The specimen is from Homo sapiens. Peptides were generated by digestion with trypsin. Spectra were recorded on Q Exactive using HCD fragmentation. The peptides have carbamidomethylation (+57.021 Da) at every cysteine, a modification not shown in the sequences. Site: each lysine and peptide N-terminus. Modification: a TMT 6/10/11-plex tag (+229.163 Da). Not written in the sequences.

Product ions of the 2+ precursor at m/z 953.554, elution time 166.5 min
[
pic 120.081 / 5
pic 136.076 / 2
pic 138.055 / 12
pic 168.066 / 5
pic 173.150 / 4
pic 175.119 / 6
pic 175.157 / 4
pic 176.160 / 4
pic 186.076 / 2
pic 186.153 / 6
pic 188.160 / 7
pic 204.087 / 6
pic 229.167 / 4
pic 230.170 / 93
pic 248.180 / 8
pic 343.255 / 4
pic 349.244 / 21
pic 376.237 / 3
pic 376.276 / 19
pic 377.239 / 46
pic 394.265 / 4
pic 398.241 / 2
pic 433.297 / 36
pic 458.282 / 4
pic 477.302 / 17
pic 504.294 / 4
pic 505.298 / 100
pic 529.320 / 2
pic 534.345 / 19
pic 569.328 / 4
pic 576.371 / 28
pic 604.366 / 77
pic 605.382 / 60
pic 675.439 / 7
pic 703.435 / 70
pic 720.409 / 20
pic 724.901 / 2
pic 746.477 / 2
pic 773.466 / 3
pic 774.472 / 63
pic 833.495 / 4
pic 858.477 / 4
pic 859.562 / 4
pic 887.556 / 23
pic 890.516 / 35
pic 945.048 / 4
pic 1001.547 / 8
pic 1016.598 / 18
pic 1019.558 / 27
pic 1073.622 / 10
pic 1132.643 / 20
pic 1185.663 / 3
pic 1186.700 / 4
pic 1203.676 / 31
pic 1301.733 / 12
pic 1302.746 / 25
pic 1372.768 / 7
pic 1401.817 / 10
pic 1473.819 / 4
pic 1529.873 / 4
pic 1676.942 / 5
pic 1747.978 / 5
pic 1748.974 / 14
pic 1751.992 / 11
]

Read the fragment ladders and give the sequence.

Neutral precursor mass: 1905.093 Da, from m/z 953.554 at charge 2+.

With water plus a proton (19.018) as the starting point, the y ladder from the C-terminus reads:
y1 376.276: +357.258 = K(+229.16)
y2 433.297: +57.021 = G
y3 534.345: +101.048 = T
y4 605.382: +71.037 = A
y5 720.409: +115.027 = D
y6 833.495: +113.086 = L/I
y7 890.516: +57.021 = G
y8 1019.558: +129.042 = E
y9 1132.643: +113.085 = L/I
y10 1203.676: +71.033 = A
y11 1302.746: +99.070 = V
y12 1401.817: +99.071 = V
y13 1529.873: +128.056 = Q
Subtract the last y ion from the whole peptide (MH+): 376.23 = F with the terminal +229.16

b ions in order from the N-terminus, measured from a proton (1.007):
b1 377.239: +376.232 = F with the terminal +229.16
b2 505.298: +128.059 = Q
b3 604.366: +99.068 = V
b4 703.435: +99.069 = V
b5 774.472: +71.037 = A
b6 887.556: +113.084 = L/I
b7 1016.598: +129.042 = E
b8 1073.622: +57.024 = G
b9 1186.700: +113.078 = L/I
b10 1301.733: +115.033 = D
b11 1372.768: +71.035 = A
b12 1473.819: +101.051 = T
Step from the last b ion to MH+ less water: 414.27 = maybe G + K(+229.16); order not shown

The match is the peptide FQVVAIEGLDATGK. Its calculated mass is 1905.098 Da. Telling L from I takes more than these masses.

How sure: high, 99%
Assignments: 120.081 immonium F; 230.170 whole tag; 349.244 a1; 376.276 y1; 377.239 b1; 398.241 internal QVVA; 433.297 y2; 477.302 a2; 505.298 b2; 534.345 y3; 576.371 a3; 604.366 b3; 605.382 y4; 675.439 a4; 703.435 b4; 720.409 y5; 746.477 a5; 774.472 b5; 833.495 y6; 859.562 a6; 887.556 b6; 890.516 y7; 945.048 precursor-NH3++; 1001.547 y8-H2O; 1016.598 b7; 1019.558 y8; 1073.622 b8; 1132.643 y9; 1185.663 y10-H2O; 1186.700 b9; 1203.676 y10; 1301.733 b10; 1302.746 y11; 1372.768 b11; 1401.817 y12; 1473.819 b12; 1529.873 y13